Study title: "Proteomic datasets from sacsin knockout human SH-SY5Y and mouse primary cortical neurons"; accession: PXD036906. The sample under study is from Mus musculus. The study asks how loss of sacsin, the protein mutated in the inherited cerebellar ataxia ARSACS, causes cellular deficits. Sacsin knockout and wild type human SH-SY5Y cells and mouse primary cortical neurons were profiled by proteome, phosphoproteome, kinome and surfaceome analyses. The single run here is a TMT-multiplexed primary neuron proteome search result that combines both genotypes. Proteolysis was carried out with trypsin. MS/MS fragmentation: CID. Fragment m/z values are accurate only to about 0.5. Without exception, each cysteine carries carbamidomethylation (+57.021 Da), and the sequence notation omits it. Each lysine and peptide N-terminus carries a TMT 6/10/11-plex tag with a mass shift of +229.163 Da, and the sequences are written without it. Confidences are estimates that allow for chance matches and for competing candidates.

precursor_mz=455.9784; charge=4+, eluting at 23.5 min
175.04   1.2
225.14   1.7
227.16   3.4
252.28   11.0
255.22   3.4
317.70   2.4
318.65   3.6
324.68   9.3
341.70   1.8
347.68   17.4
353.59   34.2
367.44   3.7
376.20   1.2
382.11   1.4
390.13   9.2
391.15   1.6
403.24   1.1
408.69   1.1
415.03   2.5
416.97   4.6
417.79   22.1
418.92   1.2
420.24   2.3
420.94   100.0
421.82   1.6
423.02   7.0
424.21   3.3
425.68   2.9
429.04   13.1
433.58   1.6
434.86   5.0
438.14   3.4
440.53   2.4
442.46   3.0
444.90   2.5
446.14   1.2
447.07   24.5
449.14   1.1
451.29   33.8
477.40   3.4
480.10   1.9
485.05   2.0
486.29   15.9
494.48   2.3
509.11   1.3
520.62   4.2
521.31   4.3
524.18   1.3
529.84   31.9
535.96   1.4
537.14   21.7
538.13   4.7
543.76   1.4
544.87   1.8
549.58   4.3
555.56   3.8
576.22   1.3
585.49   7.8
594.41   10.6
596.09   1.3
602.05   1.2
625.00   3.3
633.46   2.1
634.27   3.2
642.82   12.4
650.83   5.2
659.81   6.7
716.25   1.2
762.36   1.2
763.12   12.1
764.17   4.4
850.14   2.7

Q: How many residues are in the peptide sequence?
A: The peptide has 13 residues.

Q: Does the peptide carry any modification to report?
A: None to report.

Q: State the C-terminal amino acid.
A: R, arginine.

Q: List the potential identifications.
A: CFPESHTTEATRR [99%]

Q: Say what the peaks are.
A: 252.28 is y4++ | 324.68 is y8+++ | 353.59 is y9+++ | 390.13 is b1 | 391.15 is b1 isotope | 417.79 is y7++ | 429.04 is y11+++ | 451.29 is precursor-H2O++++ | 486.29 is y8++ | 529.84 is y9++ | 537.14 is b2 | 538.13 is b2 isotope | 594.41 is y10++ | 634.27 is b3 | 642.82 is y11++ | 659.81 is b9++ | 763.12 is b4 | 764.17 is b4 isotope

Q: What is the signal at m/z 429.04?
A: Ion y11+++ is the peak at m/z 429.04: the last 11 residues (PESHTTEATRR), charge 3+.

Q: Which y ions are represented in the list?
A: y4, y7, y8, y9, y10 and y11.